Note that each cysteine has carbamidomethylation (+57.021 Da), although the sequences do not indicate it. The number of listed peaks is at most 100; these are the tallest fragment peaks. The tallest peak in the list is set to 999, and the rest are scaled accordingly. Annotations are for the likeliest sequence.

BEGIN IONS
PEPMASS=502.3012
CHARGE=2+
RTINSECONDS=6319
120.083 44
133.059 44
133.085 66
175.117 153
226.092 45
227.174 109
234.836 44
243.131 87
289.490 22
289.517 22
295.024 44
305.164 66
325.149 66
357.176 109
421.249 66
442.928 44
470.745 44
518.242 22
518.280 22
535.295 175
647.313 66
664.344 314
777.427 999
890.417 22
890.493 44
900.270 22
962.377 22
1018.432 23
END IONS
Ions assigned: y_6 = 777.427, y_5 = 664.344, y_4 = 535.295, y_1 = 175.117, b_2 = 227.174, int LEN = 357.176, int LE = 243.131, y_2-NH3 = 305.164, y_3 = 421.249, y_5-NH3 = 647.313, imm(F) = 120.083, y_7 = 890.493, y_4-NH3 = 518.280
Putative peptide: LLLENVFR - 0.99
PTMs: none; Formula: C47H78N12O12; Mass error: +1.6 ppm; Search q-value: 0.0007; Order taken from the database: V6-F7

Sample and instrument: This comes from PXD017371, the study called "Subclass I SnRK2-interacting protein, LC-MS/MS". The sample is from Arabidopsis thaliana. Subclass I SnRK2-GFP or GFP-only expressing Arabidopsis seedlings were treated with mannitol and immunoprecipitated with anti-GFP beads to find interacting proteins. Identified by LC-MS/MS, with GFP-only plants as the control for nonspecific binders. The sample: material: seedlings, GFP immunoprecipitate; extract: anti-GFP co-immunoprecipitation. Digestion: trypsin. For these measurements the instrument was TripleTOF 5600.